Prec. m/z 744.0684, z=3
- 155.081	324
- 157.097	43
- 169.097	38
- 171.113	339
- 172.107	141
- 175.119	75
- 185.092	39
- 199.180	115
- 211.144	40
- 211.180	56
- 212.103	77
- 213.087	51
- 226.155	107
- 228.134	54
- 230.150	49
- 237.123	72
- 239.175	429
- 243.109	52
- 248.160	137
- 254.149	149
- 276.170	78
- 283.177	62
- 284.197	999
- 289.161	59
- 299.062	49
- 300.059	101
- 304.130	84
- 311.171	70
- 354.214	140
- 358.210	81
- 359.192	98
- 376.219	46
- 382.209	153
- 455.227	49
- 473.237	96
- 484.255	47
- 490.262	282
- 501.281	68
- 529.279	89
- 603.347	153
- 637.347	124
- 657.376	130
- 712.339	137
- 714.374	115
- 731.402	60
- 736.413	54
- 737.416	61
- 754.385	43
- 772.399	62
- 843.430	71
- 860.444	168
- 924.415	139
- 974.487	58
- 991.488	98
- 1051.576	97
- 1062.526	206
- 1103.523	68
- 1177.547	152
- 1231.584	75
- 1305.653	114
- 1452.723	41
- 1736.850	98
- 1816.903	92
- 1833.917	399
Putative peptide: GLILPGVGAFKDAMEQLNQTK
Confidence in the match: confident
Modifications: none
Calculated mass: 2229.1827 Da
Error: +0.3 ppm
Intensity explained: 65%
Backbone bonds with an ion: 15 of 20
Protein: Imidazole glycerol phosphate synthase subunit HisH (hisH, A0A0B6AUS4)
Location: 40-60
Taxon: Priestia megaterium
Precursor neutral mass: 2229.183 Da
Order not fixed by the main ion series: G1-L2, G6-A9, T20-K21
Fragment ions:
- 155.081	324 PG internal
- 157.097	43 GV internal
- 169.097	38 unknown
- 171.113	339 b2
- 172.107	141 unknown
- 175.119	75 unknown
- 185.092	39 unknown
- 199.180	115 unknown
- 211.144	40 LP internal
- 211.180	56 unknown
- 212.103	77 unknown
- 213.087	51 unknown
- 226.155	107 unknown
- 228.134	54 LN internal
- 230.150	49 y2-H2O
- 237.123	72 y4-NH3^2
- 239.175	429 unknown
- 243.109	52 NQ internal
- 248.160	137 y2
- 254.149	149 PGV internal
- 276.170	78 FK internal
- 283.177	62 unknown
- 284.197	999 b3
- 289.161	59 unknown
- 299.062	49 unknown
- 300.059	101 unknown
- 304.130	84 unknown
- 311.171	70 PGVG internal
- 354.214	140 unknown
- 358.210	81 y3-H2O
- 359.192	98 y3-NH3
- 376.219	46 y3
- 382.209	153 PGVGA internal
- 455.227	49 unknown
- 473.237	96 y4-NH3
- 484.255	47 QLNQ internal
- 490.262	282 y4
- 501.281	68 unknown
- 529.279	89 PGVGAF internal
- 603.347	153 y5
- 637.347	124 unknown
- 657.376	130 unknown
- 712.339	137 unknown
- 714.374	115 y6-NH3
- 731.402	60 y6
- 736.413	54 unknown
- 737.416	61 unknown
- 754.385	43 unknown
- 772.399	62 unknown
- 843.430	71 y7-NH3
- 860.444	168 y7
- 924.415	139 unknown
- 974.487	58 unknown
- 991.488	98 y8
- 1051.576	97 unknown
- 1062.526	206 y9
- 1103.523	68 unknown
- 1177.547	152 y10
- 1231.584	75 unknown
- 1305.653	114 y11
- 1452.723	41 y12
- 1736.850	98 y16
- 1816.903	92 y17-NH3
- 1833.917	399 y17

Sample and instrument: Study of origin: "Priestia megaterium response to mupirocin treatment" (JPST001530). Taxon: Priestia megaterium NBRC 15308 = ATCC 14581. Experimental condition: strain: NBRC 15308 (ATCC 14581). The protease used was trypsin. These spectra were measured on Q Exactive.